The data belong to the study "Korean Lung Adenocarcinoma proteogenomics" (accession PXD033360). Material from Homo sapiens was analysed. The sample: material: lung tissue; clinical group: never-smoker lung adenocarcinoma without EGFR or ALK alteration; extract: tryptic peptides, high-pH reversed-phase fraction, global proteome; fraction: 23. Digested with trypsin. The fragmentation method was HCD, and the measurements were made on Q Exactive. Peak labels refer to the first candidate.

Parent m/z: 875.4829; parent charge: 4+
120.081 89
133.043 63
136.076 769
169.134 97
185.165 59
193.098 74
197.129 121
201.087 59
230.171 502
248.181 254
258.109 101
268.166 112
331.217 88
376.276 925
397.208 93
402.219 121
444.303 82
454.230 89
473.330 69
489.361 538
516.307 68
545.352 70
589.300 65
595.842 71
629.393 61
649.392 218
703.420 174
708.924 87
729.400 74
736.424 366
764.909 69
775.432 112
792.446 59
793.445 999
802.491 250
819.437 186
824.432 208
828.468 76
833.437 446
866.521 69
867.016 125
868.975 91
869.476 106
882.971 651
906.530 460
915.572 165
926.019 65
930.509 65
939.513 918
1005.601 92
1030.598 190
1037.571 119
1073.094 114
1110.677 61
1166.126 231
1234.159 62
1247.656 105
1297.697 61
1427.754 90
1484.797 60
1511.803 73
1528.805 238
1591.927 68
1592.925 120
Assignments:
133.043 imm(C(cam))
136.076 imm(Y)
169.134 PV-CO internal
197.129 PV internal
201.087 AE internal
230.171 cleaved tag
258.109 AEG internal
268.166 PVA internal
331.217 b1
376.276 y1
397.208 PVAE internal
444.303 b2
454.230 PVAEG internal
489.361 y2
545.352 b3
649.392 y3
703.420 b5
736.424 y4
775.432 y5-H2O
793.445 y5
802.491 b6
824.432 b15-H2O^2
833.437 b15^2
882.971 b16^2
906.530 y6
915.572 b7
930.509 b17-H2O^2
939.513 b17^2
1005.601 y7
1030.598 b8
1037.571 b19^2
1073.094 b20^2
1166.126 b22^2
1247.656 b23^2
1427.754 b13
1528.805 b14
Peptide candidates: {"(tmt)-TLTGTVIDSGD(-h2o)GVTHVIPVAEGYVIGSC(cam)IK(tmt)": 0.80}
Precursor neutral mass: 3497.902 Da